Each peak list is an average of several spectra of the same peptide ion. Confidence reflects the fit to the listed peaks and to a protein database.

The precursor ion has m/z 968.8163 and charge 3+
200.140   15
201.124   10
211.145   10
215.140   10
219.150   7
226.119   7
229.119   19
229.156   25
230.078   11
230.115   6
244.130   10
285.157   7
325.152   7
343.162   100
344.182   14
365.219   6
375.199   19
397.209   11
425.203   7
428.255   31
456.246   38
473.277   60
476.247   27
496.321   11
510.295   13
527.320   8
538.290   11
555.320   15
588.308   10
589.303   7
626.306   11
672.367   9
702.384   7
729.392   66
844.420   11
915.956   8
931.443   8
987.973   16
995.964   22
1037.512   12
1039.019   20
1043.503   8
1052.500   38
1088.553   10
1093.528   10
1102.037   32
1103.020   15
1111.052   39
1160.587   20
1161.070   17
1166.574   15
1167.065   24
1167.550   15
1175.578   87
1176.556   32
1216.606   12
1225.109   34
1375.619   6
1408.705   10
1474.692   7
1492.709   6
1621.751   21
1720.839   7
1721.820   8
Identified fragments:
ion	m/z
y4	375.199
y5	476.247
y7	672.367
y8	729.392
y9	844.420
y16(2+)	995.964
y17(2+)	1052.500
y18(2+)	1102.037
y19(2+)	1175.578
y20(2+)	1225.109
b2	229.119
b3	343.162
b4	456.246
b5	555.320
b6	702.384
y5-NH3(2+)	230.115
y17-H2O(2+)	1043.503
y18-NH3(2+)	1093.528
y19-H2O(2+)	1166.574
y19-NH3(2+)	1167.065
y20-NH3(2+)	1216.606
b3-H2O	325.152
b5-NH3	538.290
a2	201.124
a4	428.255
a5	527.320
int DN	230.078
y19-NH3(2+)+i	1167.550
Candidate: LDNLVFVINC[Glutathione]NLQRLDGPVTGNGK, probability 99%
Formula: C123H202N36O41S2
Calculated monoisotopic mass: 2903.4270 Da
Share of listed intensity explained: 58%
Backbone bonds with an ion: 12 of 23
Source protein: Pyruvate dehydrogenase E1 component (aceE, P0AFG8)
Protein's organism: Escherichia coli
Order taken from the database: L1-D2, N9-L15, P18-V19, G21-K24

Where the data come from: Sample from Escherichia coli. MS2 fragmentation method: HCD.